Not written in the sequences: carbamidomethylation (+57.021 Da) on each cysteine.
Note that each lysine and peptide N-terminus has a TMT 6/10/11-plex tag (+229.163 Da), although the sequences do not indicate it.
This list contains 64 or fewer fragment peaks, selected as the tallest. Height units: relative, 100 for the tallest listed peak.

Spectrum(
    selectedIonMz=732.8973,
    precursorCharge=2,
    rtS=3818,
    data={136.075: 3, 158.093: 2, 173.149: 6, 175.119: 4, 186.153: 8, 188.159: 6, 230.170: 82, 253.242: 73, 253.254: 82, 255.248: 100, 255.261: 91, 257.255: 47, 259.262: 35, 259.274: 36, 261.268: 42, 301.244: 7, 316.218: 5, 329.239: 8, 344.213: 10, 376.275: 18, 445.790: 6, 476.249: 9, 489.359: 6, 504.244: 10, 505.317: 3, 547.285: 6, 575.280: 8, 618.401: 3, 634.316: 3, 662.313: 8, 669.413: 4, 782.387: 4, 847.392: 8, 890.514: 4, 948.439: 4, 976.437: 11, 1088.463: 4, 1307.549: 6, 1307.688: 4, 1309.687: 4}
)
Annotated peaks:
mz,ion
376.275,y(1)
489.359,y(2)
618.401,y(3)
890.514,y(6)
344.213,b(1)
504.244,b(2)
575.280,b(3)
662.313,b(4)
847.392,b(6)
976.437,b(7)
316.218,a(1)
476.249,a(2)
547.285,a(3)
634.316,a(4)
948.439,a(7)
230.170,tag ion
Best candidate: NCASANEIK (high)
Mods: only the fixed ones | Theoretical neutral mass: 1463.7808 Da | Precursor mass error: -0.5 ppm | Bond coverage: 7 of 8 | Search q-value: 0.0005 | Protein: Prenylcysteine oxidase / farnesylcysteine lyase (MGAL_10B029304, A0A8B6ET55)

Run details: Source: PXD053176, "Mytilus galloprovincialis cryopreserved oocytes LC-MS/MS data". The sample analysed here came from Mytilus galloprovincialis. Sample conditions: material: oocytes; multiplexed conditions: seawater control, DMSO 1.5 M, ethylene glycol 1.5 M, each cryoprotectant with flash freezing or monitored slow freezing; fraction: 3. Protease for the digest: trypsin. Instrument used: LTQ Orbitrap Elite.